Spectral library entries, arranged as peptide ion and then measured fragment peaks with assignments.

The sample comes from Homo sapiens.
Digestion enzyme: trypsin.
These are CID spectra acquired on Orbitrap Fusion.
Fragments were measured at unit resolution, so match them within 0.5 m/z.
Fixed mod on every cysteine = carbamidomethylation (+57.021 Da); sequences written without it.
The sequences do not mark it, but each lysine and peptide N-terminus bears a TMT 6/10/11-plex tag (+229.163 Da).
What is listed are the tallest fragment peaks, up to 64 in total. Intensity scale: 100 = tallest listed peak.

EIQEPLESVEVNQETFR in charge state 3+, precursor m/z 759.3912
-----
322.31 (14)
340.30 (11)
409.30 (11)
414.06 (16)
423.37 (24)
456.68 (9)
470.64 (20)
472.38 (7) b(2)
535.10 (34) y(4)-NH3 or b(7)++
552.37 (26) y(4) or y(9)-H2O++
553.47 (10)
560.46 (12)
561.79 (11)
569.67 (51)
578.50 (26) b(8)++
600.41 (12)
605.58 (13)
619.21 (100)
627.83 (11) b(9)++
628.73 (12)
655.09 (11)
669.48 (10) y(11)++
680.24 (17) y(5)
681.44 (8)
683.69 (12)
692.90 (66)
704.83 (10)
729.42 (60) b(4)
730.65 (25)
733.23 (14)
738.25 (21)
742.47 (39)
747.79 (18)
777.28 (10) y(6)-NH3
778.62 (9)
794.24 (53) y(6)
795.31 (30) y(6) 13C
799.19 (8) b(12)++
840.79 (7)
841.66 (7)
863.35 (41) b(13)++
876.29 (8) y(7)-NH3
893.24 (30) y(7)
894.54 (21)
919.27 (8)
927.48 (30) b(14)++
928.38 (17)
939.08 (19)
940.35 (11)
960.52 (13)
969.05 (8) b(15)-H2O++
975.95 (12)
978.13 (30) b(15)++
1005.12 (12)
1011.03 (8)
1022.16 (47) y(8)
1023.42 (45)
1043.02 (30)
1068.22 (23)
1069.27 (19)
1137.25 (16)
1138.52 (18)
1254.35 (8) b(9)
1255.42 (8)
-----
P(correct): 0.99

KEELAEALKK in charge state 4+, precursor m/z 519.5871
-----
230.30 (4)
280.93 (8)
282.23 (4)
345.09 (3)
358.79 (7)
376.28 (12) y(1)
397.97 (2)
409.39 (4)
423.25 (12) b(3)++
423.89 (4)
433.70 (3)
459.45 (14) y(4)++
463.34 (7)
464.42 (2)
465.79 (2)
470.32 (2)
471.96 (2)
476.02 (5)
480.10 (12) b(4)++
483.75 (6)
484.64 (2)
487.40 (3)
488.23 (3)
489.34 (3)
491.22 (6)
497.83 (3)
498.86 (4)
501.32 (6)
502.21 (5)
503.12 (5)
504.06 (8)
505.44 (7)
507.72 (6)
508.76 (7)
510.76 (17)
511.99 (2)
513.54 (6)
514.96 (2)
547.76 (5)
559.34 (7)
561.51 (2)
567.53 (7)
573.66 (6)
579.87 (10) b(6)++
580.65 (2)
589.27 (2)
591.36 (10)
601.45 (2)
616.18 (32) y(7)++
634.66 (15)
639.38 (5)
640.15 (99)
641.06 (100)
650.48 (3)
671.71 (4)
680.26 (7)
681.23 (2)
691.21 (3)
744.96 (4) y(9)++
845.40 (2) b(3)
880.58 (3)
881.53 (5)
882.75 (3)
883.56 (2)
-----
P(correct): 0.99

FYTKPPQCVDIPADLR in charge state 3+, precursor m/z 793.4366
-----
288.30 (20) y(2)
289.25 (3)
376.39 (3)
409.26 (3)
448.34 (4)
473.40 (5)
500.08 (7)
528.61 (3)
537.27 (4)
561.38 (6)
571.45 (3) y(5)
596.79 (6)
650.46 (4)
661.14 (6)
662.43 (4)
684.42 (15) y(6)
685.51 (5) y(6) 13C
691.57 (5)
693.52 (3)
697.26 (4)
720.08 (3)
723.09 (3)
727.03 (3)
731.40 (3)
736.25 (3)
741.33 (14) b(8)++
751.23 (4)
758.19 (4)
762.95 (3)
767.25 (12)
769.13 (4)
772.66 (16)
776.06 (11)
778.10 (8)
782.16 (15)
823.44 (3)
845.13 (8)
848.41 (79) b(10)++
851.13 (4)
856.60 (6)
865.62 (13)
884.64 (3)
890.86 (4)
894.06 (8)
900.27 (9)
904.91 (40) b(11)++
912.96 (9)
920.01 (3) y(14)++
921.97 (3)
932.83 (3)
998.36 (9) b(4)
999.36 (5) b(4) 13C
1002.19 (5)
1029.51 (4)
1038.03 (3)
1046.49 (100) b(14)++
1075.01 (4)
1093.11 (4)
1094.31 (10)
1111.00 (7)
1111.87 (6)
1112.79 (6)
1380.55 (3)
1381.60 (3)
-----
P(correct): 0.99